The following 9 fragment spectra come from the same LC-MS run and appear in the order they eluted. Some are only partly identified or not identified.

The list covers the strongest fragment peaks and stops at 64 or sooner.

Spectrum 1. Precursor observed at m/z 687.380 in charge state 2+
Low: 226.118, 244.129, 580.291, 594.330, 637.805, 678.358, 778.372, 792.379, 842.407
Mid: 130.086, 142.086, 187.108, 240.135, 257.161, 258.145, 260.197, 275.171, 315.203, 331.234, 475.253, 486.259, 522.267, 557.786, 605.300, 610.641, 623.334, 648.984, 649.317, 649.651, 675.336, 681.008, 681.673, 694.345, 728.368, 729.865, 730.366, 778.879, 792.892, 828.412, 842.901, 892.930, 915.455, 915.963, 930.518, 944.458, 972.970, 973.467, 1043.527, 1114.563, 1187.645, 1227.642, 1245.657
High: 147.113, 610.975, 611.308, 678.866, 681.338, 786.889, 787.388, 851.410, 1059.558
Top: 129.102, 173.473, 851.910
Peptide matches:
1) K(cm)KEEEELVALK (55%)
2) KK(cm)EEEELVALK (20%)
Fragment assignments for the leading candidate: y1-H2O 129.102, y1-NH3 130.086, y1 147.113, y2 260.197, b2 315.203, y3 331.234, b8++ 522.267, b9++ 557.786, y10++ 594.330, precursor-NH3++ 678.866, y8 930.518, b7 944.458, b8 1043.527, y9 1059.558, b9 1114.563, y10 1187.645, b10 1227.642

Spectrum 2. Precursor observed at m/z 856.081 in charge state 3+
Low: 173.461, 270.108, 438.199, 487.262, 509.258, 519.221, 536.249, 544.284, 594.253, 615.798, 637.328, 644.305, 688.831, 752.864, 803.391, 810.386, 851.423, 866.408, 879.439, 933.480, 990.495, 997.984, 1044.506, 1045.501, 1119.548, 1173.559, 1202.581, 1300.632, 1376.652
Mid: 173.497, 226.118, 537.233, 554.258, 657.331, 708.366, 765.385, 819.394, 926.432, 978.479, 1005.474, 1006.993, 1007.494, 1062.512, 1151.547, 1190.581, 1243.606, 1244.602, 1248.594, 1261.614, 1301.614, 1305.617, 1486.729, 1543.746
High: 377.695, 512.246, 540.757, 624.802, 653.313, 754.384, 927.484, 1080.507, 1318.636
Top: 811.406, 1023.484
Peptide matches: unknown

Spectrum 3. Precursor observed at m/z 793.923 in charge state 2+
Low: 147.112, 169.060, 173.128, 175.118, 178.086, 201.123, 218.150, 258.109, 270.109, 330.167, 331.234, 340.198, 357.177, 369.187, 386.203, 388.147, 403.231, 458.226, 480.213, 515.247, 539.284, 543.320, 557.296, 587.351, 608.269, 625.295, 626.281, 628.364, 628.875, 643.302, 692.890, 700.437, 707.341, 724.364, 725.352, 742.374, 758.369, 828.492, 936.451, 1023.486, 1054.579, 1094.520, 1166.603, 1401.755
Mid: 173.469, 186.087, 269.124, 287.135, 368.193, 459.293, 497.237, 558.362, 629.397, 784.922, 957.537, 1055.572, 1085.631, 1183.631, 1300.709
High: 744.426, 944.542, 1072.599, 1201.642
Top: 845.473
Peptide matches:
1) GQTVEQVTN(deam)AVGALAK (99%)
Fragment assignments: y1 147.112, b2-NH3 169.060, b2 186.087, y2-NH3 201.123, y2 218.150, internal EQ 258.109, b3-H2O 269.124, b3-NH3 270.109, b3 287.135, internal TVE 330.167, y3 331.234, internal VEQ 357.177, b4-H2O 368.193, b4 386.203, internal QTVE 458.226, y5 459.293, b5-H2O 497.237, b5 515.247, y6 558.362, b6-H2O 625.295, b6-NH3 626.281, y7 629.397, b6 643.302, b7-H2O 724.364, b7-NH3 725.352, b7 742.374, y8 744.426, precursor-H2O++ 784.922, y9 845.473, y10 944.542, y11-H2O 1054.579, y11-NH3 1055.572, y11 1072.599, y12-H2O 1183.631, y12 1201.642, y13 1300.709, y14 1401.755

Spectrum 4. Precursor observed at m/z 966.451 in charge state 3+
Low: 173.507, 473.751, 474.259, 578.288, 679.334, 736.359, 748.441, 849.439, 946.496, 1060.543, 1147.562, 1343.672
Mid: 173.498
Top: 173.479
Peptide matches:
1) ILQTDLSHSGQYSC(cm)SASNPLGTASSSAR as its M+1 isotope (90%)
Fragment assignments: y10++ 473.751, y6 578.288, y7 679.334, y8 736.359, y9 849.439, y10 946.496, y11 1060.543, y12 1147.562, b12 1343.672

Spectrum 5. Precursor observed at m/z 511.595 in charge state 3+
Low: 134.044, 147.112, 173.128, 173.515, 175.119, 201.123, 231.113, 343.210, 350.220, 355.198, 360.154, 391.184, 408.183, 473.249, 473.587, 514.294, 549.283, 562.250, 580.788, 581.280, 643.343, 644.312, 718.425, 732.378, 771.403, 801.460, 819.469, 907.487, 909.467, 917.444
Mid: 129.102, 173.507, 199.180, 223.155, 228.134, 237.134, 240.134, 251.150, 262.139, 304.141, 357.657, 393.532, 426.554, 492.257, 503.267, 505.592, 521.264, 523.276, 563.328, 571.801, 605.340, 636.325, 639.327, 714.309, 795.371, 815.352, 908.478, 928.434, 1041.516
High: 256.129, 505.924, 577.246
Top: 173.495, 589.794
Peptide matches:
1) (fo)-NLVHIITHGEEKD (85%)
Fragment assignments: y1 134.044, internal HI-CO 223.155, a2 228.134, internal VH 237.134, internal HI 251.150, b2 256.129, y2 262.139, internal LVH 350.220, b3 355.198, y6++ 357.657, y3 391.184, y10+++ 393.532, y7++ 408.183, y11+++ 426.554, b4 492.257, precursor-H2O+++ 505.592, precursor-NH3+++ 505.924, y9++ 521.264, b10++ 571.801, y5 577.246, y10-H2O++ 580.788, y10-NH3++ 581.280, y10++ 589.794, b5 605.340, b11++ 636.325, y11++ 639.327, y6 714.309, b6 718.425, b7-H2O 801.460, y7 815.352, b7 819.469, y8 928.434, y9 1041.516

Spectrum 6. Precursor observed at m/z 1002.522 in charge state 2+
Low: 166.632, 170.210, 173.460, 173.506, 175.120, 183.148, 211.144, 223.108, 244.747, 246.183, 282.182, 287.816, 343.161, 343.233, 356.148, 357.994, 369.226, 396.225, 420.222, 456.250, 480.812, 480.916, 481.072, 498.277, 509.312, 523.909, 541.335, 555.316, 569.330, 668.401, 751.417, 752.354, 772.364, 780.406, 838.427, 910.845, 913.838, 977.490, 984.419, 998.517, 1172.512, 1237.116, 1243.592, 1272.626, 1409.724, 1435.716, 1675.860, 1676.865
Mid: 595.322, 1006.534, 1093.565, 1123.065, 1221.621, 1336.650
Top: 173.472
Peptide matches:
1) GLLDGLVN(deam)GASPSAGVPEPPR (99%)
Fragment assignments: y1 175.120, internal VN(deam)GA 343.161, y3 369.226, b5 456.250, a6 541.335, b6 569.330, y5 595.322, b7 668.401, y7 751.417, b11 998.517, y10 1006.534, y11 1093.565, y13 1221.621, y14 1336.650, b16 1409.724, y15 1435.716

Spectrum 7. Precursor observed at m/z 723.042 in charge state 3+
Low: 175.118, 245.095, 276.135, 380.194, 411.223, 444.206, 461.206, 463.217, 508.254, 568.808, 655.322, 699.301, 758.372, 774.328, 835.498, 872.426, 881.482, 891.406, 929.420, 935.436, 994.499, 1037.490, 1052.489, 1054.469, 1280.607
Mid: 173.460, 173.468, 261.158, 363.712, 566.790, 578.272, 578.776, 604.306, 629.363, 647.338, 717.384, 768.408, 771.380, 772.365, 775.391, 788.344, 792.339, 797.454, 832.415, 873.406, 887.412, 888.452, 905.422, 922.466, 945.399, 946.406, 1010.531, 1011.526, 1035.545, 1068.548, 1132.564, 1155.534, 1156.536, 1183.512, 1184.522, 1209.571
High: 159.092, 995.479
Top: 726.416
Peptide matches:
1) KIEFEQFLPM(ox)LQAISN(deam)NK (50%)
2) KIEFEQFLP(ox)MLQAISN(deam)NK (15%)
Fragment assignments for the leading candidate: y2 261.158, y4 463.217, y10++ 566.790, b5 647.338, b6-NH3 758.372, b6 775.391, b7 922.466, b8 1035.545, y10 1132.564

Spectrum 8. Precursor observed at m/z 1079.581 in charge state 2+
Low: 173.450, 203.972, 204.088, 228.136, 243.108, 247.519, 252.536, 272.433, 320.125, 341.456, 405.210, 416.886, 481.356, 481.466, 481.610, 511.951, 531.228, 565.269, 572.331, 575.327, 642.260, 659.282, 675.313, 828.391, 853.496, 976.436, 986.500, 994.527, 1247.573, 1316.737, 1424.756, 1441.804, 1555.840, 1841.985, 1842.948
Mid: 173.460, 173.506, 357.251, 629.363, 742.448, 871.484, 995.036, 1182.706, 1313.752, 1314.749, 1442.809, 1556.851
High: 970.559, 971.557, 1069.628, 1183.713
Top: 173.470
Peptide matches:
1) AVFN(deam)GLNQMIVVELGTNPLK (90%)
2) AVFNGLN(deam)QMIVVELGTNPLK (10%)
Fragment assignments for the leading candidate: internal FN(deam)G 320.125, y3 357.251, y5 572.331, y6 629.363, y7 742.448, b8-NH3 828.391, y8 871.484, y9 970.559, y9 M+1 971.557, y18++ 994.527, y10 1069.628, y11 1182.706, y11 M+1 1183.713, y12 1313.752, y12 M+1 1314.749, y13-NH3 1424.756, y13 1441.804, y14 1555.840

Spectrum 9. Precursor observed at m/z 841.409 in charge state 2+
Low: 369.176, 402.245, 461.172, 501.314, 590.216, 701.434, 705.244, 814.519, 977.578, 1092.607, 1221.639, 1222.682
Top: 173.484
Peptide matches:
1) (fo)-LSC(cm)AEDYLSLVLNR (30%)
2) LS(fo)C(cm)AEDYLSLVLNR (5%)
Fragment assignments for the leading candidate: y3 402.245, b4 461.172, y4 501.314, b5 590.216, y6 701.434, b6 705.244, y7 814.519, y8 977.578, y9 1092.607, y10 1221.639

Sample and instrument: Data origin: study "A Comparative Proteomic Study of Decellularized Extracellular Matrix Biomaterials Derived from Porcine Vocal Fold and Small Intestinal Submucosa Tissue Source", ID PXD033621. The sample is from Sus scrofa. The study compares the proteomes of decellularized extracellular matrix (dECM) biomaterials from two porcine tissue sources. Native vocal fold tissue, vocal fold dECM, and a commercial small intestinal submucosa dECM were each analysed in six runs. Conditions of this sample: material: vocal fold; treatment: native (not decellularized). The protease here was trypsin. Instrument: Orbitrap Fusion.